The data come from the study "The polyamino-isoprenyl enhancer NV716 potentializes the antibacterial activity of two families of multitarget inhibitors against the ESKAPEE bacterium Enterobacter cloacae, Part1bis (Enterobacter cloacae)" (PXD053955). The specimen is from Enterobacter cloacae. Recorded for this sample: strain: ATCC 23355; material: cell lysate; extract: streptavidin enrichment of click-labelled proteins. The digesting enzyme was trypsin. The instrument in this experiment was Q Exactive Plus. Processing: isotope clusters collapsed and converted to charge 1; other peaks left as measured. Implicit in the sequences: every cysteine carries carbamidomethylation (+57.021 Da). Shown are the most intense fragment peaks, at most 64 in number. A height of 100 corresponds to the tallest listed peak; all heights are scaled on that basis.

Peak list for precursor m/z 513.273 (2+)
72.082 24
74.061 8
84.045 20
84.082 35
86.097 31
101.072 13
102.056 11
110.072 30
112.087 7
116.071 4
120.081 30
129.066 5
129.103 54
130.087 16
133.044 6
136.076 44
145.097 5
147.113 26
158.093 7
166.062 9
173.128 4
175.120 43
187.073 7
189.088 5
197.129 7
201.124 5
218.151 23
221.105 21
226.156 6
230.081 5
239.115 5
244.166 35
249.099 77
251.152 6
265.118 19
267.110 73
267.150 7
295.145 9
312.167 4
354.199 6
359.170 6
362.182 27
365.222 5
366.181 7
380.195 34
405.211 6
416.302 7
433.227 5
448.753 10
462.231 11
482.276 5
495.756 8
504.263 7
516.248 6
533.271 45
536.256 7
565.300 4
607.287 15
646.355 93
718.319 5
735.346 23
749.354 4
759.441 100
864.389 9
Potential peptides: {"EHLLATGER": "99%"}
Mods: none; Formula: C43H72N14O15; Explained intensity: 54%
Annotation:
| m/z | ion |
|---|---|
| 759.441 | y7 |
| 646.355 | y6 |
| 249.099 | b2-H2O |
| 267.110 | b2 |
| 533.271 | y5 |
| 175.120 | y1 |
| 380.195 | b3 |
| 86.097 | imm L/I |
| 110.072 | imm H |
| 362.182 | b3-H2O |
| 84.045 | imm E-H2O |
| 102.056 | a1 |
| 462.231 | y4 |
| 448.753 | y8^2 |
| 74.061 | imm T |
| 112.087 | imm R-NH3 |
| 187.073 | GE internal |
| 158.093 | y1-NH3 |
| 516.248 | y5-NH3 |
| 251.152 | HL internal |
| 239.115 | a2 |